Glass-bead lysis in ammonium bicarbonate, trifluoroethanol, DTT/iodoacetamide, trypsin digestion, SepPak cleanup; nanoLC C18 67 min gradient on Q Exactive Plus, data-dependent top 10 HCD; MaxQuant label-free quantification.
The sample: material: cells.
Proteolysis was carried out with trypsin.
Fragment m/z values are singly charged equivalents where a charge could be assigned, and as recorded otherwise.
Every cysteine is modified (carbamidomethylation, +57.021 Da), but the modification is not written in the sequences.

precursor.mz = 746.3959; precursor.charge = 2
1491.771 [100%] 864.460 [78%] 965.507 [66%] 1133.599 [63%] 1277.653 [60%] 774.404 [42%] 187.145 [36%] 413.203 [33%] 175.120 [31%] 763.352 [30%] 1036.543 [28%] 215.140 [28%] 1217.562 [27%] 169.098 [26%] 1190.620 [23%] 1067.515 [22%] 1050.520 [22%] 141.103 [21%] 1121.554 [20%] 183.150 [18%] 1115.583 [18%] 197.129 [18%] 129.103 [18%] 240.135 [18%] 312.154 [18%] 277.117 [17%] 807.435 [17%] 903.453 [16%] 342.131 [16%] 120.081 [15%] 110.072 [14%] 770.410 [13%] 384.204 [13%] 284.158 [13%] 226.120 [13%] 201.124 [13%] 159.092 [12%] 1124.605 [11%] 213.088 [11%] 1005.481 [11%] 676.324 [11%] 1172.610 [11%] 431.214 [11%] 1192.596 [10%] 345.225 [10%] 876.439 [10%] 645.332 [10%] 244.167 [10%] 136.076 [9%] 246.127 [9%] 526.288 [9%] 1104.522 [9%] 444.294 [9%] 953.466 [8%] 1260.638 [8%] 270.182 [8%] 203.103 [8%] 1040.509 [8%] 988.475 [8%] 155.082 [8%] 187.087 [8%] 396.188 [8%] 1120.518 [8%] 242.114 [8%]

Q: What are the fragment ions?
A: y1 (175.120); y3 (345.225); y4 (444.294); y7 (807.435); y8 (864.460); y9 (965.507); y10 (1036.543); y11 (1133.599); y12 (1190.620); y13 (1277.653); b2 (215.140); y11-H2O (1115.583); y12-H2O (1172.610); b2-H2O (197.129); b3-H2O (284.158); a2 (187.145); internal PA-CO (141.103); internal GP (155.082); internal PA (169.098); internal GPA (226.120); internal SGP (242.114); internal VGL (270.182); internal FE (277.117); immonium F (120.081)

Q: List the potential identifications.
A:
  ITSGPATGSFEVGLR (0.99)

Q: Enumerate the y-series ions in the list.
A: y1, y3, y4, y7, y8, y9, y10, y11, y12 and y13.

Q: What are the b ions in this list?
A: b2.

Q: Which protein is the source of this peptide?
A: Isonitrile hydratase (inhA3, A0ABY3Z5H3), residues 151 to 165.

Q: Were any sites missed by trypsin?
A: No, none.